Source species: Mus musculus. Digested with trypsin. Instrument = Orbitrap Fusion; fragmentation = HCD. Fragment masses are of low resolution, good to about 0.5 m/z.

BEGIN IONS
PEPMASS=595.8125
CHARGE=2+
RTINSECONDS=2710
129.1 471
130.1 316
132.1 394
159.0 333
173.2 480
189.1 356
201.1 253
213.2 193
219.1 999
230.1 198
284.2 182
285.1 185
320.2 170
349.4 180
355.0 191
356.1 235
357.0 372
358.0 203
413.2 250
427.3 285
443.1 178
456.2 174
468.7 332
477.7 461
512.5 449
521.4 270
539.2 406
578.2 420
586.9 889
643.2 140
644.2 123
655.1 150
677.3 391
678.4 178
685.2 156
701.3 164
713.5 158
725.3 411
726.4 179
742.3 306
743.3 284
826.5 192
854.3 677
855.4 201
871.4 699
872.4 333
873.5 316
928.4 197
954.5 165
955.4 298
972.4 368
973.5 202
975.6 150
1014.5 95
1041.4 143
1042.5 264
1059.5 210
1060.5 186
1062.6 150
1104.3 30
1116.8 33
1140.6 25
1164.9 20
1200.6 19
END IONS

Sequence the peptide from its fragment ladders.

The precursor is at m/z 595.8125, its charge is 2+, and its neutral mass is 1189.610 Da.

For the y series, read from the C-terminus and start from water plus a proton (19.018):
y1 132.1: +113.1 = L/I
y2 219.1: +87.0 = S
y3 320.2: +101.1 = T
y(n) 975.6: +655.4 = residues not identified by this step
y(n) 1062.6: +87.0 = S
Intact peptide (MH+) less the final y ion: 128.0 = K/Q

b ladder, starting at 1.007 for a proton, read from the N-terminus:
b(n) 443.1: +442.1 = residues not identified by this step
b(n) 742.3: +299.2 = maybe L/I + W; order not shown
b(n) 871.4: +129.1 = E
b(n) 972.4: +101.0 = T
b(n) 1059.5: +87.1 = S
End of the b ladder to MH+ - H2O: 113.1 = L/I

b 443.1 plus y 975.6 differs from the neutral mass plus two protons by 227.1 = maybe A + R, or K/Q + V, or L/I + N; order not shown

The steps fix (K/Q)S[227.1 Da][299.2 Da]ETSL, where a mass stands for residues that they leave open. L = Leu or Ile.

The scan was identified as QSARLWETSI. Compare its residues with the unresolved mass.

- AR: calculated 227.138, observed 227.1
- LW: calculated 299.163, observed 299.2
Peptide mass: 1189.609 Da (calculated).

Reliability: secure
Matched peaks:
m/z 132.1: y1
m/z 159.0: imm(W)
m/z 201.1: y2-18
m/z 219.1: y2
m/z 320.2: y3
m/z 443.1: b4
m/z 586.9: precursor-18(2+)
m/z 725.3: b6-17
m/z 726.4: b6-17 M+1
m/z 742.3: b6
m/z 854.3: b7-17
m/z 855.4: b7-17 M+1
m/z 871.4: b7
m/z 872.4: b7 M+1
m/z 954.5: b8-18
m/z 955.4: b8-17
m/z 972.4: b8
m/z 973.5: b8 M+1
m/z 975.6: y8
m/z 1041.4: b9-18
m/z 1042.5: b9-17
m/z 1059.5: b9
m/z 1062.6: y9